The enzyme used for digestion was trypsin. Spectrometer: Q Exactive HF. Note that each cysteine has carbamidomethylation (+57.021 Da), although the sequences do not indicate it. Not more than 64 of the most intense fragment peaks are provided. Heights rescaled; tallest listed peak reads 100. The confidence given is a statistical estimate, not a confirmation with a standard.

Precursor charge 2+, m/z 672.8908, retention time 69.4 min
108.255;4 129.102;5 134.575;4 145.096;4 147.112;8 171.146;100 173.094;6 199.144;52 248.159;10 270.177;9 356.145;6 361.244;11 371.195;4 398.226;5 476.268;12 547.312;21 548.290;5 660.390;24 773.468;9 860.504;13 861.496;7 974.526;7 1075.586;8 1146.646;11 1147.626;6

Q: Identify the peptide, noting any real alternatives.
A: VVATNSIIADITK
Confidence: very high

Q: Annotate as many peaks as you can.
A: 147.112 is y1, 248.159 is y2, 361.244 is y3, 476.268 is y4, 547.312 is y5, 660.390 is y6, 773.468 is y7, 860.504 is y8, 1075.586 is y10, 1146.646 is y11, 199.144 is b2, 270.177 is b3, 129.102 is y1-H2O, 171.146 is a2

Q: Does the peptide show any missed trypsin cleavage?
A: No.